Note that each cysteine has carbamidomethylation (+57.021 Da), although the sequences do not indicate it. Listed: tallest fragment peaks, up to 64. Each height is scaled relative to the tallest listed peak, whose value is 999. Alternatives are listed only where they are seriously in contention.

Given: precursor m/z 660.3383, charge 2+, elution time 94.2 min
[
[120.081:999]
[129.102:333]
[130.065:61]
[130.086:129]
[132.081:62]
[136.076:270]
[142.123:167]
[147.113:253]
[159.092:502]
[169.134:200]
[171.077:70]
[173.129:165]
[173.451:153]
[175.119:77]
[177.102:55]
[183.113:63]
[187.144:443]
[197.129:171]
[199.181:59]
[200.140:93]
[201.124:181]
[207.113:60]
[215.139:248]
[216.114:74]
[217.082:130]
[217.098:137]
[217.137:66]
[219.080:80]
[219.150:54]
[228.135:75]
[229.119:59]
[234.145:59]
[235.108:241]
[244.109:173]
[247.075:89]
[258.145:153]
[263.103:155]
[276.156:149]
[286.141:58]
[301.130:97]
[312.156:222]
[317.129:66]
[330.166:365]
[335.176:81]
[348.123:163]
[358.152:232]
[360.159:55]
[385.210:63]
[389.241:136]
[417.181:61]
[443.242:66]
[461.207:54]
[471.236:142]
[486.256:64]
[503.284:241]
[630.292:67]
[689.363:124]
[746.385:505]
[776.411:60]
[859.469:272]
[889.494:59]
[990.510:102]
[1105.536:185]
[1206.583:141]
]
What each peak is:
* 147.113 = y1+
* 276.156 = y2+
* 389.241 = y3+
* 503.284 = y4+
* 689.363 = y5+
* 746.385 = y6+
* 859.469 = y7+
* 990.510 = y8+
* 1105.536 = y9+
* 1206.583 = y10+
* 215.139 = b2+
* 330.166 = b3+
* 461.207 = b4+
* 129.102 = y1-H2O+
* 130.086 = y1-NH3+
* 258.145 = y2-H2O+
* 486.256 = y4-NH3+
* 197.129 = b2-H2O+
* 312.156 = b3-H2O+
* 187.144 = a2+
* 200.140 = internal NI-CO
* 216.114 = internal GW-CO
* 217.082 = internal TD
* 219.080 = internal DM-CO
* 228.135 = internal NI
* 244.109 = internal GW
* 247.075 = internal DM
* 301.130 = internal WN
* 348.123 = internal TDM
* 358.152 = internal GWN
* 360.159 = internal DML
* 417.181 = internal DMLG
* 471.236 = internal LGWN
* 159.092 = W immonium
Top candidate: ITDMLGWNIEK
Conf.: almost certain
Alternatives: nothing close
Mods: none
Molecular formula: C59H94N14O18S
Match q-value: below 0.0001
Protein match: Arginine--tRNA ligase (argS, Q8RG14)
Taxon: Fusobacterium nucleatum

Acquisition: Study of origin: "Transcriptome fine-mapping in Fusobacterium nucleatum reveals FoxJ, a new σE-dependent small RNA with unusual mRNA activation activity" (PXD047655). Sample source (organism): Fusobacterium nucleatum subsp. nucleatum ATCC 23726. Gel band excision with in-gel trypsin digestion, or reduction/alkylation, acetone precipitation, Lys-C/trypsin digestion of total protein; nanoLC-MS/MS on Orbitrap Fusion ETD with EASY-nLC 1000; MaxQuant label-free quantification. Digestion protease: trypsin. Spectra were recorded on Orbitrap Fusion using HCD fragmentation.